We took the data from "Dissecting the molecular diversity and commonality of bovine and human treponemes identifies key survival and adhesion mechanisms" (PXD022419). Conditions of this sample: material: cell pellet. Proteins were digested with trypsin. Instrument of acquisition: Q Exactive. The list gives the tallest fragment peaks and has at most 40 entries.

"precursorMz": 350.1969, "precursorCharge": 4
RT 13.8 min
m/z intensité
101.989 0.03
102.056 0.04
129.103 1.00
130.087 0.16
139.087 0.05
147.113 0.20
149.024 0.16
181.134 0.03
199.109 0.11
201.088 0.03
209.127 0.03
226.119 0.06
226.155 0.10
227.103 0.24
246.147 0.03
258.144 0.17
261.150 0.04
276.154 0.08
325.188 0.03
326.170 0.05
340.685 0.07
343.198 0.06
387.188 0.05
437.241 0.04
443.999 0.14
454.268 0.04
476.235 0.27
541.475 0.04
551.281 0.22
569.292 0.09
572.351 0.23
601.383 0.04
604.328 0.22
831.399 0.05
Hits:
1. KPEVKDPKAEEK | almost certain
Chemical formula: C61H104N16O21 | Theoretical neutral mass: 1396.7562 Da | Mass error: +1.6 ppm | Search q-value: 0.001 | Order taken from the database: K1-P2, E3-V4, K5-P7, A9-E10
Fragment matches: 129.103: y(1)-H2O, 476.235: y(4), 604.328: y(5), 147.113: y(1), 258.144: y(2)-H2O, 130.087: y(1)-NH3, 226.155: b(2), 569.292: internal-PEVKD, 276.154: y(2), 340.685: b(6)-NH3++, 343.198: internal-VKD, 387.188: y(3)-H2O, 326.170: internal-PEV, 102.056: E immonium, 437.241: b(4)-NH3, 454.268: b(4), 209.127: b(2)-NH3